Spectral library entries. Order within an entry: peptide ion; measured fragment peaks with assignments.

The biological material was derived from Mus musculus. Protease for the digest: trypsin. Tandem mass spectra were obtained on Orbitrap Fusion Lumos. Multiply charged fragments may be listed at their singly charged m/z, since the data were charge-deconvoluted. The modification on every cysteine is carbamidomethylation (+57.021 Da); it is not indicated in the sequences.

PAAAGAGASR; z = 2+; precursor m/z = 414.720
91.057  412;
102.054  153;
112.086  153 immonium R-NH3;
115.086  186 int AA-CO;
120.080  385;
129.101  1014;
130.086  574;
136.075  227;
141.101  5391 a2;
143.081  345 int AA;
147.112  1029;
157.134  205;
158.092  243 y1-NH3;
169.096  5596 b2;
171.112  187;
175.118  1653 y1;
178.052  241;
178.293  816;
185.128  278;
187.144  440;
199.106  292;
201.548  241;
204.080  319;
210.025  371;
214.117  372 int AAA;
216.098  389 int GAS;
223.179  640;
227.622  216;
240.134  3074 b3;
244.166  274;
251.175  355;
258.143  343;
283.177  549 a4;
288.203  331;
304.163  411;
311.171  568 b4;
326.967  861;
333.182  361 y3;
344.977  9121;
385.726  352;
390.211  758 y4;
397.283  718;
399.007  389;
411.233  292;
433.200  408;
461.245  609 y5;
482.268  238;
515.294  434;
518.270  4612 y6;
563.303  560;
571.813  254;
589.307  4575 y7;
643.324  346 y8-NH3;
659.302  3845;
660.342  10000 y8;
730.336  623;
731.382  7456 y9;
814.443  387
P(correct): 99%

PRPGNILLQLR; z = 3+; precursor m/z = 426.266
116.634  246;
120.081  1136;
122.926  330;
122.936  283;
124.375  235;
129.102  498;
143.118  272;
145.630  258;
147.112  349;
150.486  275;
175.118  1272 y1;
178.269  1243;
199.181  553;
209.129  487;
212.101  478;
214.155  377;
227.139  7134;
227.165  397;
230.628  327;
230.842  373;
254.163  820 b2;
255.135  4192;
265.177  388 y4++;
271.176  715 y2-NH3;
288.204  531 y2;
295.674  410;
304.186  500;
304.689  554;
318.184  824 b6++;
382.210  372 int PGNI;
399.236  555 y3-NH3;
416.262  3169 y3;
483.269  10000;
494.287  402 a5;
522.279  9150 b5;
529.347  9849 y4;
584.817  406;
596.353  3218;
607.370  3210 a6;
635.365  4966 b6;
642.430  4524 y5;
704.387  499;
720.449  496 a7;
748.445  1294 b7;
1169.026  393
P(correct): 99%